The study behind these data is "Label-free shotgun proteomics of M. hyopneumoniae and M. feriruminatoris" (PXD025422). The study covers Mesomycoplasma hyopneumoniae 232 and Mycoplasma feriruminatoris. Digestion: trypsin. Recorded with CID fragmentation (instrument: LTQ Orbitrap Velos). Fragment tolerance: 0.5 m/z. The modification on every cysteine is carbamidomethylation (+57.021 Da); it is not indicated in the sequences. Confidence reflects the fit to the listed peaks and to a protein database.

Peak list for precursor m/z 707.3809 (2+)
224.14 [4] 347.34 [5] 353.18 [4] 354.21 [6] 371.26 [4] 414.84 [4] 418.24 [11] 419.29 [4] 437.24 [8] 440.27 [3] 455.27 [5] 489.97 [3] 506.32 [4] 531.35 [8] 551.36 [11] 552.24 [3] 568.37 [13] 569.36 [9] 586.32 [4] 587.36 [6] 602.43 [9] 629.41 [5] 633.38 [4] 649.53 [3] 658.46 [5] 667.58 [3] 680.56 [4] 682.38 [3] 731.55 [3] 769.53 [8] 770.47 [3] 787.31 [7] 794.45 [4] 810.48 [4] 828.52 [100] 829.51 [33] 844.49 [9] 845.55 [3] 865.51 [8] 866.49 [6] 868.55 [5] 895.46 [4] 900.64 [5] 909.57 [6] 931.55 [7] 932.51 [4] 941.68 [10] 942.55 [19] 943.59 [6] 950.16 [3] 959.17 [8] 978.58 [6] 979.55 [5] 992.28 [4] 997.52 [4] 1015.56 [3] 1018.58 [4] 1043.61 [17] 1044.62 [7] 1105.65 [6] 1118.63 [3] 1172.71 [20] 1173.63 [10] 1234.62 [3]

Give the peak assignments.
  347.34 y3
  418.24 y4
  531.35 y5
  602.43 y6
  731.55 y7
  828.52 y8
  414.84 y8++
  942.55 y9
  1043.61 y10
  1172.71 y11
  371.26 b3
  586.32 b5
  810.48 y8-H2O
  224.14 b2-H2O
  353.18 b3-H2O
  354.21 b3-NH3
  455.27 b4-NH3
  568.37 b5-H2O
  794.45 b7-H2O
  865.51 b8-H2O
  978.58 b9-H2O
  419.29 y4 isotope
  829.51 y8 isotope
  943.59 y9 isotope
  1044.62 y10 isotope
  1173.63 y11 isotope

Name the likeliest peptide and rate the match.
QLETNPEAIASIK
Confidence in the match: confident

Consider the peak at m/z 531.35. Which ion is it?
Ion: y5. m/z: 531.35. Corresponds to the last 5 residues (IASIK), charge 1+.